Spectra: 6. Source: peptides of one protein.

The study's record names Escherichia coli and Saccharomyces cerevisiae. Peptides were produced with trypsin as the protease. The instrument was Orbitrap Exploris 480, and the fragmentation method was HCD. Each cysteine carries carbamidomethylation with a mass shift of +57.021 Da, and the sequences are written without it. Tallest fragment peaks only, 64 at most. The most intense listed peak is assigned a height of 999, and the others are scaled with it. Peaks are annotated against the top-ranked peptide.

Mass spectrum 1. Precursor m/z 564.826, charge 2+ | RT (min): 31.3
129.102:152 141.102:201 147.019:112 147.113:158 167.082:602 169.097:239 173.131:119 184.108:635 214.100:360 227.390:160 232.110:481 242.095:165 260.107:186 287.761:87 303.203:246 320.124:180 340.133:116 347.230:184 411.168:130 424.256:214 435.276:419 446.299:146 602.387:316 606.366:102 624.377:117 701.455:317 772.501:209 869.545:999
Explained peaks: y1 +K 147.113, y3 +TV 347.230, y4 +V 446.299, y6 +GV 602.387, y7 +V 701.455, y8 +A 772.501, y9 +P 869.545, y9^2 435.276, b2 +QM 260.107, y1-H2O 129.102, b2-H2O 242.095, b3-NH3 340.133, b4-NH3 411.168, a2 232.110, int PA-CO 141.102, int PA 169.097, int PAVGV 424.256
Possible identities:
#1 QMPAVGVVTVK, 99%

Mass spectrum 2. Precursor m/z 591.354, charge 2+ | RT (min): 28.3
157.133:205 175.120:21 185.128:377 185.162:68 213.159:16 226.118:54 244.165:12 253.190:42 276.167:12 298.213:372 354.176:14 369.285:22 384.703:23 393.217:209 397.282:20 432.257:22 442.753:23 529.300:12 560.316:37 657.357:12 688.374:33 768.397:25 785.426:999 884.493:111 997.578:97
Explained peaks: y1 +R 175.120, y2 +T 276.167, y4 +GV 432.257, y5 +Q 560.316, y6 +Q 688.374, y7 +P 785.426, y7^2 393.217, y8 +V 884.493, y8^2 442.753, y9 +L 997.578, b2 +AI 185.128, b3 +L 298.213, b4 +V 397.282, y7-NH3 768.397, y7-NH3^2 384.703, a2 157.133, a4 369.285, int LV 213.159, int PQ 226.118, int PQQ 354.176
Possible identities:
#1 AILVPQQGVTR, 99%

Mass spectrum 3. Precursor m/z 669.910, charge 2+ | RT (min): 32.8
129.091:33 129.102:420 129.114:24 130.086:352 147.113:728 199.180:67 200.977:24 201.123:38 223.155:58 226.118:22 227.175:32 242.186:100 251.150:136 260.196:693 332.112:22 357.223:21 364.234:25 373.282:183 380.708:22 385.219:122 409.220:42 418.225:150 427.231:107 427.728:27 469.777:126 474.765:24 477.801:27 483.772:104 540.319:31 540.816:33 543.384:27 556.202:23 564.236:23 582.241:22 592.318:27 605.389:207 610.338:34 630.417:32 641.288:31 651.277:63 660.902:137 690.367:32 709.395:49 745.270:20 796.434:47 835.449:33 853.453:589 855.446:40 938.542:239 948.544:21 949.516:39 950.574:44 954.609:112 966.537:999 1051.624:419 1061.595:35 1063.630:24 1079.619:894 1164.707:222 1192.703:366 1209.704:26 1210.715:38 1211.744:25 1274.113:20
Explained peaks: y1 +K 147.113, y2 +L 260.196, y3 +I 373.282, y5 +GI 543.384, y6 +S 630.417, y9 +PQV 954.609, y9^2 477.801, y11^2 +VR 605.389, b3 +EVR 385.219, b5 +PQ 610.338, b6 +V 709.395, b7 +S 796.434, b8 +G 853.453, b8^2 427.231, b9 +I 966.537, b9^2 483.772, b10 +I 1079.619, b10^2 540.319, b11 +L 1192.703, y1-H2O 129.102, y1-NH3 130.086, y2-H2O 242.186, b5-H2O 592.318, b8-H2O 835.449, b8-H2O^2 418.225, b9-NH3 949.516, b9-H2O^2 474.765, a2 201.123, a3 357.223, a9 938.542, a10 1051.624, a11 1164.707, parent-H2O^2 660.902, int II-CO 199.180, int PQ 226.118, int II 227.175, imm. R 129.114, b10^2 iso1 540.816
Possible identities:
#1 EVRPQVSGIILK, 99%

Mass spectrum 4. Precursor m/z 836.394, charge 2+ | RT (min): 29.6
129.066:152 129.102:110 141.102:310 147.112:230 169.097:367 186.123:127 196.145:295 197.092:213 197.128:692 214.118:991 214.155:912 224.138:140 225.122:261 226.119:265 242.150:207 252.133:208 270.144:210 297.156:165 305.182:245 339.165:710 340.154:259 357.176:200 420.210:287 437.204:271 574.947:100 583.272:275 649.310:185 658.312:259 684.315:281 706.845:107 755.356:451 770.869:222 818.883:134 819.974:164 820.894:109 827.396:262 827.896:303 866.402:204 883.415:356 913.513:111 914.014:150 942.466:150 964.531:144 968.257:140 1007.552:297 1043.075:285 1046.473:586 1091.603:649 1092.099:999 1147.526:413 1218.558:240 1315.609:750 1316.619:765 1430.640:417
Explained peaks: y1 +K 147.112, y3 +SA 305.182, y4 +D 420.210, y5 +Y 583.272, y6 +T 684.315, y7 +A 755.356, y8 +Q 883.415, y9 +Y 1046.473, y10 +T 1147.526, y11 +A 1218.558, y12 +P 1315.609, y12^2 658.312, y13 +D 1430.640, b2 +QI 242.150, b3 +D 357.176, y1-H2O 129.102, y12-H2O^2 649.310, b2-H2O 224.138, b2-NH3 225.122, b3-H2O 339.165, b3-NH3 340.154, b4-NH3 437.204, a2 214.155, parent-H2O^2 827.396, int PA-CO 141.102, int PA 169.097, int PAT-H2O 252.133, int PAT 270.144, parent-H2O^2 iso1 827.896, y12 iso1 1316.619
Possible identities:
#1 QIDPATYQATYDSAK, 99%

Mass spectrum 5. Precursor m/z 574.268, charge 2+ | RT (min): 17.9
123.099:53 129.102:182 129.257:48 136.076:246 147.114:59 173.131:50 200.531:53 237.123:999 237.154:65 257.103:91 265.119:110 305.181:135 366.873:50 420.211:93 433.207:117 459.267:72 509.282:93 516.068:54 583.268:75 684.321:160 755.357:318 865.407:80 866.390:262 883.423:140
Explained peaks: y1 +K 147.114, y3 +SA 305.181, y4 +D 420.211, y5 +Y 583.268, y6 +T 684.321, y7 +A 755.357, y8 +Q 883.423, b2 +TY 265.119, y1-H2O 129.102, y8-H2O 865.407, y8-NH3 866.390, y8-H2O^2 433.207, a2 237.123, imm. Y 136.076
Possible identities:
#1 TYQATYDSAK, 99%

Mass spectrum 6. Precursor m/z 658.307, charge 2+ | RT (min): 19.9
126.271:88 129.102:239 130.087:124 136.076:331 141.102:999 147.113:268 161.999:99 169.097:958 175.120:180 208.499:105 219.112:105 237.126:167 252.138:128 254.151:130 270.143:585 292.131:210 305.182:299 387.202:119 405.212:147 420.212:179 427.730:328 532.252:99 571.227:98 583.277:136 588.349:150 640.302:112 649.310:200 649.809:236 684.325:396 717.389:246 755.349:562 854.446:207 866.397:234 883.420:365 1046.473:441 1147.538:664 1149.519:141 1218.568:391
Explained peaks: y1 +K 147.113, y3 +SA 305.182, y4 +D 420.212, y5 +Y 583.277, y6 +T 684.325, y7 +A 755.349, y8 +Q 883.420, y9 +Y 1046.473, y10 +T 1147.538, y11 +A 1218.568, b2 +PA 169.097, b3 +T 270.143, y1-H2O 129.102, y1-NH3 130.087, y8-NH3 866.397, b3-H2O 252.138, a2 141.102, parent-H2O^2 649.310, parent-NH3^2 649.809, int YQ 292.131, imm. Y 136.076
Possible identities:
#1 PATYQATYDSAK, 90%

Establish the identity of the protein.
Multidrug efflux pump subunit AcrA (acrA, P0AE07, Escherichia coli).

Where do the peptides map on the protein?
QMPAVGVVTVK (36-46), EVRPQVSGIILK (67-78), QIDPATYQATYDSAK (95-109), PATYQATYDSAK (98-109), TYQATYDSAK (100-109), AILVPQQGVTR (305-315).

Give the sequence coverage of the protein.
Covered: 49 of 397 residues = 12%.